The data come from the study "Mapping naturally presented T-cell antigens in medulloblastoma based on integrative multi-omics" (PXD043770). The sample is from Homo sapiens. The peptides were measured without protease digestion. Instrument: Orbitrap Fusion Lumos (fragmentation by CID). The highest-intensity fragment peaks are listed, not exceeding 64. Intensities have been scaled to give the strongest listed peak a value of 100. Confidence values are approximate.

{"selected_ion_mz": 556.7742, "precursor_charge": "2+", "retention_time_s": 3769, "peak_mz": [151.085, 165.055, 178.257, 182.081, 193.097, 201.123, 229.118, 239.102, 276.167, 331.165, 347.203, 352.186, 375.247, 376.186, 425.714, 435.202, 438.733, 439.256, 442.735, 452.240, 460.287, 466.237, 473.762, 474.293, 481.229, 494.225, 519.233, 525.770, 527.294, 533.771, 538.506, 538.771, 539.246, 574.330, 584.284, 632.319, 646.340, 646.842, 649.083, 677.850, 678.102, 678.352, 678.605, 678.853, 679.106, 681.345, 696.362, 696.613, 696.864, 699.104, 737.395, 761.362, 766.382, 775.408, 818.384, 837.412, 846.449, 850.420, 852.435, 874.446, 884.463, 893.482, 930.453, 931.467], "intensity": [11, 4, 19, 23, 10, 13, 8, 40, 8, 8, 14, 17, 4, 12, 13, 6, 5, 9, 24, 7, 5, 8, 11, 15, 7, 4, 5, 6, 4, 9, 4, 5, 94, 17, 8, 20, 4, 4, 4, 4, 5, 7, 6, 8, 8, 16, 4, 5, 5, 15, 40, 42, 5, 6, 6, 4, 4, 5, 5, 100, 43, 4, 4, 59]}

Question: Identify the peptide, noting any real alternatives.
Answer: YFHALEIGY (99%)

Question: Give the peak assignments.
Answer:
mz,ion
182.08,y(1)
239.10,y(2)
352.19,y(3)
466.24,b(8)++
481.23,y(4)
519.23,b(4)
632.32,b(5)
761.36,b(6)
846.45,a(7)
874.45,b(7)
931.47,b(8)
Probable second peptide in the scan: DLFYNIATR [z=2] - b(2) 229.12, y(2) 276.17, y(3) 347.20, b(3) 376.19, y(4) 460.29, b(4) 539.25, y(5) 574.33, y(6) 737.40, b(6) 766.38, b(7) 837.41, y(7) 884.46